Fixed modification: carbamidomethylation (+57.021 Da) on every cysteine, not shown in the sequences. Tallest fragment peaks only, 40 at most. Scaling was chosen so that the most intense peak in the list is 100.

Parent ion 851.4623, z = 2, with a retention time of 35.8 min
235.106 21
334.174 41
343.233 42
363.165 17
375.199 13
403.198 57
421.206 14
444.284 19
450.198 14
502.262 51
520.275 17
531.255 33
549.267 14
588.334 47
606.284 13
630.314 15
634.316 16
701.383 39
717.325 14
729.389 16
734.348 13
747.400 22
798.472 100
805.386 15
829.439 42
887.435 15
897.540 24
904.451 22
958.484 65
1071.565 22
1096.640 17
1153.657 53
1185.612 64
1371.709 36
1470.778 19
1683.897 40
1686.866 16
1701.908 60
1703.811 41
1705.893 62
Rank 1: QAYSVGGAAVPLPSASVK (fairly confident)
Mods: none
Formula: C76H124N20O24
Error: +0.2 ppm
Cleavages seen: 8 of 17
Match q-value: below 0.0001
Source protein: TonB-dependent receptor protein (CCNA_00224, A0A0H3C698)
Location: 356-373
Taxon: Caulobacter vibrioides
Observed mass: 1700.910 Da
Order not fixed by the main ion series: Q1-Y3, G7-A8, P11-L12, P13-K18
Annotation: 363.165 = b3; 421.206 = int(AYSV); 450.198 = b4; 531.255 = b5-H2O; 549.267 = b5; 588.334 = y6; 606.284 = b6; 717.325 = b8-NH3; 734.348 = b8; 798.472 = y8; 805.386 = b9; 887.435 = b10-NH3; 897.540 = y9; 904.451 = b10; 1096.640 = y12; 1153.657 = y13; 1701.908 = precursor

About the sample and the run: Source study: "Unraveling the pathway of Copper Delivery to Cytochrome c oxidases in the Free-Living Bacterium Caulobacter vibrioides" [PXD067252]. Derived from Caulobacter vibrioides NA1000. Experimental condition: strain: NA1000; material: whole cells. Proteins were subjected to digestion with trypsin. Instrument for these spectra: timsTOF Pro.